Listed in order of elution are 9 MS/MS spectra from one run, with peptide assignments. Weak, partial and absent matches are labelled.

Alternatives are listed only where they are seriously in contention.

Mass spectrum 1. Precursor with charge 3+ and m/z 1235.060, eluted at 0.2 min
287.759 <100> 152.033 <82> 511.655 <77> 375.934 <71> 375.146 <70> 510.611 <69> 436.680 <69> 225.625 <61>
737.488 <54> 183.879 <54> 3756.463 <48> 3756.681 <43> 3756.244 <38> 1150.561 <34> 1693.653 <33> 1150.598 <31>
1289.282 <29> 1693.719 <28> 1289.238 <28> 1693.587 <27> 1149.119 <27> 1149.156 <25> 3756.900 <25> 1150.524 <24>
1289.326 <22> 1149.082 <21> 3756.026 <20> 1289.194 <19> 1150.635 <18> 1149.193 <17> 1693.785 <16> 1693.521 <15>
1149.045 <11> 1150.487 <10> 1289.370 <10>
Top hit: no confident match

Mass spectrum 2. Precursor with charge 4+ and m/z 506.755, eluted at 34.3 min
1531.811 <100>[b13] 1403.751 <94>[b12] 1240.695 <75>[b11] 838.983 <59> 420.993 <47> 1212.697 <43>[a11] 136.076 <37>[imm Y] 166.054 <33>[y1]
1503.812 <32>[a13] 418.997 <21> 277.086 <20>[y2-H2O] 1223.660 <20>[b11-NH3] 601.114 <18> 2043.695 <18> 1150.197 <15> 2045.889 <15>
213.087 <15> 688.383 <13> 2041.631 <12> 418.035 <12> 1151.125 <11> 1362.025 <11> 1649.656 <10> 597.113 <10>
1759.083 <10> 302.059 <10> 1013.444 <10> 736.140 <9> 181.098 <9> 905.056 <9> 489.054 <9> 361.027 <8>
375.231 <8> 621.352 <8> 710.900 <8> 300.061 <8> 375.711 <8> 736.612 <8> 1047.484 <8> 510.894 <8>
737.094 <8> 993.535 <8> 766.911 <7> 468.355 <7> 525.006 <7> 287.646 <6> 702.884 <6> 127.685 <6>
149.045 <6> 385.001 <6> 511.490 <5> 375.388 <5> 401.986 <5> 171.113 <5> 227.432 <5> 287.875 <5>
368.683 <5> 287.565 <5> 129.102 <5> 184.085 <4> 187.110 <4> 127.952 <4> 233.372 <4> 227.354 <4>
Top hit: KRPSAPFRSNVYQPTEM[Oxidation] - probable
Modified residues: oxidation on M17
Chemical formula: C88H138N26O27S
Calculated mass: 2022.9945 Da

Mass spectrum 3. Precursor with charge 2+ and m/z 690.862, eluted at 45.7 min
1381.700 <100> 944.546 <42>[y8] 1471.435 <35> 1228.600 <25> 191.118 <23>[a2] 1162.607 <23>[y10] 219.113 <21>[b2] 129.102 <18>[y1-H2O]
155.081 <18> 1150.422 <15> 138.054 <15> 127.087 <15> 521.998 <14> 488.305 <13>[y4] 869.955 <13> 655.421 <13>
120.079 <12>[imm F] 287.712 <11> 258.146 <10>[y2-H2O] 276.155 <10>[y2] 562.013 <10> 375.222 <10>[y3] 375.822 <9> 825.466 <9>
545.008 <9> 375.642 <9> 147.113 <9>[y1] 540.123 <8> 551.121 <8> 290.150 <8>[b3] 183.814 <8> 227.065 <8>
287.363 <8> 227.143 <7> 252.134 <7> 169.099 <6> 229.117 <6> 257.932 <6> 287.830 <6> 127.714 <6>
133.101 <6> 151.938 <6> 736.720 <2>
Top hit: AFAM[Oxidation]TNQILVEK - secure
Modified residues: oxidation on M4
Chemical formula: C61H101N15O19S
Calculated mass: 1379.7119 Da

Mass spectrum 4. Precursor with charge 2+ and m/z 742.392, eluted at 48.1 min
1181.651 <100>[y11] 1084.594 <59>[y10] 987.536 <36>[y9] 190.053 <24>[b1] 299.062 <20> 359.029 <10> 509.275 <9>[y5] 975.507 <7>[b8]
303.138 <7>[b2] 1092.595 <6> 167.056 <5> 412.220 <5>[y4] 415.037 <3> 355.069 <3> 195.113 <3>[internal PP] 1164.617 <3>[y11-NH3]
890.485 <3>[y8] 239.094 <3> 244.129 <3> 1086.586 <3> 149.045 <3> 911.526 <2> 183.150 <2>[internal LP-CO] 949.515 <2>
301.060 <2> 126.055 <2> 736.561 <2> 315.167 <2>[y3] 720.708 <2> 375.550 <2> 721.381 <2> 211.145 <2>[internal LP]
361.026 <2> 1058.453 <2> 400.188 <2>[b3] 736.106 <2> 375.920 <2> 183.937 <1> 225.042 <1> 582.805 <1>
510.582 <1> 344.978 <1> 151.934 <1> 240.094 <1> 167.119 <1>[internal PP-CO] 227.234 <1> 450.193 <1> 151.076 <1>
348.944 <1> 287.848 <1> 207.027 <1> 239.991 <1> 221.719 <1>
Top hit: [Acetyl]-M[Oxidation]LPPPPRQPPPQA - secure
Modified residues: acetylation on the N-terminus and oxidation on M1
Chemical formula: C67H106N18O18S
Calculated mass: 1482.7653 Da

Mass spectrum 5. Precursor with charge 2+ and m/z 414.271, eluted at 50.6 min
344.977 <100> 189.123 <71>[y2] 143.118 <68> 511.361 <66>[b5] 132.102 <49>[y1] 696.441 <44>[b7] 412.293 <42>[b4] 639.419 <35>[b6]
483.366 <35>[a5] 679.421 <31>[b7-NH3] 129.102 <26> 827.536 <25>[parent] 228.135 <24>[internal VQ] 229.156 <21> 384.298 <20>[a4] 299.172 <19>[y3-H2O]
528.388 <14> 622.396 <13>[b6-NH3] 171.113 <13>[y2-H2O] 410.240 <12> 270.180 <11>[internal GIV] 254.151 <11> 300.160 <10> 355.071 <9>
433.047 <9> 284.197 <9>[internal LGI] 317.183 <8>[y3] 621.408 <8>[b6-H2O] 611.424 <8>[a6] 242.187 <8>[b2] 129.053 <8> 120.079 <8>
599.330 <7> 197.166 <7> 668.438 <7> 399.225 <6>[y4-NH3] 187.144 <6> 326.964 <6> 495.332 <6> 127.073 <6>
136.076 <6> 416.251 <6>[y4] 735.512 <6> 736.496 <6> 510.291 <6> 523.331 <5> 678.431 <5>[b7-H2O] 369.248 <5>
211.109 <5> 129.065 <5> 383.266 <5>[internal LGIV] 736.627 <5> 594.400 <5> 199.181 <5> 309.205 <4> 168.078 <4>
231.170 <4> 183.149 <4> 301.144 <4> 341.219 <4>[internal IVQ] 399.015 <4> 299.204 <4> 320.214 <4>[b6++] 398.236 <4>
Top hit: KLGIVQGI - outside chance

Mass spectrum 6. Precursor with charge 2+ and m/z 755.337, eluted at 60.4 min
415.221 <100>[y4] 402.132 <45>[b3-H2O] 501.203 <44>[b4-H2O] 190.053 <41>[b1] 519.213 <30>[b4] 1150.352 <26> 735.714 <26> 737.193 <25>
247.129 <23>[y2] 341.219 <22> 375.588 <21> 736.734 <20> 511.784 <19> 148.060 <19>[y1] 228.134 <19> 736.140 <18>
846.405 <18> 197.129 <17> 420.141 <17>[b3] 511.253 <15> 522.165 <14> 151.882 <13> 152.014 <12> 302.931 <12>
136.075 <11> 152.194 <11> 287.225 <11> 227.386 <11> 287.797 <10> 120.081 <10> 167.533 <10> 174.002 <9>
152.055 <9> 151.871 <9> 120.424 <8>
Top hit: [Acetyl]-M[Oxidation]ETVISSDSSPAVE - probable
Modified residues: acetylation on the N-terminus and oxidation on M1
Chemical formula: C61H100N14O28S
Calculated mass: 1508.6552 Da

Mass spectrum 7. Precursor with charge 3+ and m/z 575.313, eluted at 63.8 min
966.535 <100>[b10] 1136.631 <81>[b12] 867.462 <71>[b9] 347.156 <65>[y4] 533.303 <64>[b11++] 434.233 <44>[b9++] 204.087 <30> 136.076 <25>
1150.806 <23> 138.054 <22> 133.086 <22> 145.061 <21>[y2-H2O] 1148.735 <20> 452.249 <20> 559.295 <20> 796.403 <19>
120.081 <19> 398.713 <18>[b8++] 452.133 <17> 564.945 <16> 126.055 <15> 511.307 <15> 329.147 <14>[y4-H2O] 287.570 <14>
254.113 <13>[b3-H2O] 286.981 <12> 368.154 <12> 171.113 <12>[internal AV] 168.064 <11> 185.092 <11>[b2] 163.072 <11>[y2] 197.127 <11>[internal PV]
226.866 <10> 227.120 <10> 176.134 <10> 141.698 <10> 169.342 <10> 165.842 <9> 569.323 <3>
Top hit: [Acetyl]-AASKPVEAAVVAAAVPSSG - probable
Modified residues: acetylation on the N-terminus
Chemical formula: C75H126N20O26
Calculated mass: 1722.9152 Da

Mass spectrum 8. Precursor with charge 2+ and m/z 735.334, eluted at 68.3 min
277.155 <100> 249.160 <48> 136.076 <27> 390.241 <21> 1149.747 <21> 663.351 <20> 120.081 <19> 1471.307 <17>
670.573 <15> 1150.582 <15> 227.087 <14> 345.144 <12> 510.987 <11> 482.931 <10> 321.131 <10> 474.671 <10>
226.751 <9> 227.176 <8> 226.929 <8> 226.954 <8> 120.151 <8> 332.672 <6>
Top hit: unknown

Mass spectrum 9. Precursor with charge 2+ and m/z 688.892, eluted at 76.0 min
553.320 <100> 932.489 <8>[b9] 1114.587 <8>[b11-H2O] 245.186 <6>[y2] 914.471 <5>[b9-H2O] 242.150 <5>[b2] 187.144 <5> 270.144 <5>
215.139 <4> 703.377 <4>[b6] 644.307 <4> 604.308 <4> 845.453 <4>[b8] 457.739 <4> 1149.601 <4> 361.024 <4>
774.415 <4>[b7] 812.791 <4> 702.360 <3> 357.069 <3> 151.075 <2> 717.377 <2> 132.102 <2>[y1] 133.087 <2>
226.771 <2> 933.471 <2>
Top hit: LQGYLQAASVTLL - secure
Modified residues: none
Chemical formula: C63H105N15O19
Calculated mass: 1375.7711 Da

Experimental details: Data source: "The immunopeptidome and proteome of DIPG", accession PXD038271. The sample is from Homo sapiens. Sample details: strain: SU-DIPG38; material: cultured cells; health: diffuse intrinsic pontine glioma; medium: tumor stem medium; extract: HLA-A2 peptide pull-down (BB7.2); method: Q Exactive Plus, nanoLC-MS/MS DDA. Digestion: none; peptides measured without protease treatment.